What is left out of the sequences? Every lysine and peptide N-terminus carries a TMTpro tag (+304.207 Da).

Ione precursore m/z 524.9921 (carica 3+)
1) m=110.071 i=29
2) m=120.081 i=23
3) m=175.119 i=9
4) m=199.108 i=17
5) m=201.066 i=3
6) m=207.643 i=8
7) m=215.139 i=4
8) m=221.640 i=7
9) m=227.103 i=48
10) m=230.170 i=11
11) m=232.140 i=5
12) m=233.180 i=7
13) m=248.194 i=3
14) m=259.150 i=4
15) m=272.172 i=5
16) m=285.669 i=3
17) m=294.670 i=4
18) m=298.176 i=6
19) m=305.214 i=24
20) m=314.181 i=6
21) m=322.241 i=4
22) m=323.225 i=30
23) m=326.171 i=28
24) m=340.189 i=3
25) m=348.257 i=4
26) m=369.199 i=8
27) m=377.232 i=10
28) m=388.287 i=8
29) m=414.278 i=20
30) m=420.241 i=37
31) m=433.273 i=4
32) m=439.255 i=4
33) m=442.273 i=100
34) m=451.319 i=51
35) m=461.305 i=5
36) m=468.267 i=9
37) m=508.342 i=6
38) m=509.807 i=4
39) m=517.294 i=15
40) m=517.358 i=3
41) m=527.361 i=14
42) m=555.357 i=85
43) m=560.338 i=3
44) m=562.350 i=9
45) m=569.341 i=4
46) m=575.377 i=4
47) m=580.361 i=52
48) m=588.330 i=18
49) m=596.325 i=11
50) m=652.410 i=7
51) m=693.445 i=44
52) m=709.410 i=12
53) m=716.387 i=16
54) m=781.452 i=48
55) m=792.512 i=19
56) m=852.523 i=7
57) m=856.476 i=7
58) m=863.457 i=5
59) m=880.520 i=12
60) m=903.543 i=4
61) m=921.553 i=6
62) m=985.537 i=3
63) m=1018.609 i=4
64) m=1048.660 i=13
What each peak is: 110.071 = imm H | 199.108 = internal PE-CO | 221.640 = b1(2+) | 227.103 = internal PE | 305.214 = cleaved tag | 326.171 = internal PEV | 340.189 = internal IPE | 414.278 = a1 | 439.255 = internal IPEV | 442.273 = b1 | 451.319 = y1 | 509.807 = y6(2+) | 527.361 = a2 | 555.357 = b2 | 562.350 = y2-H2O | 580.361 = y2 | 652.410 = b3 | 693.445 = y3 | 781.452 = b4 | 792.512 = y4 | 852.523 = a5 | 880.520 = b5 | 903.543 = y5-H2O | 921.553 = y5 | 1018.609 = y6
Top hit: HIPEVLEK [99%]
PTMs: only the fixed ones
Formula: C60[13C]14H123N13[15N]4O19
Error: +0.8 ppm
Bond coverage: 7 of 7
Observed mass: 1571.954 Da
Stretches of unproven order: none

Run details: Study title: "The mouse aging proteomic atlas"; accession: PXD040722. The sample was obtained from Mus musculus. Sample details: strain: C57BL/6J; genotype: wild type; mixed in run: ages 6, 15, 24 and 30 months. The protease here was trypsin. Instrument = Orbitrap Fusion Lumos.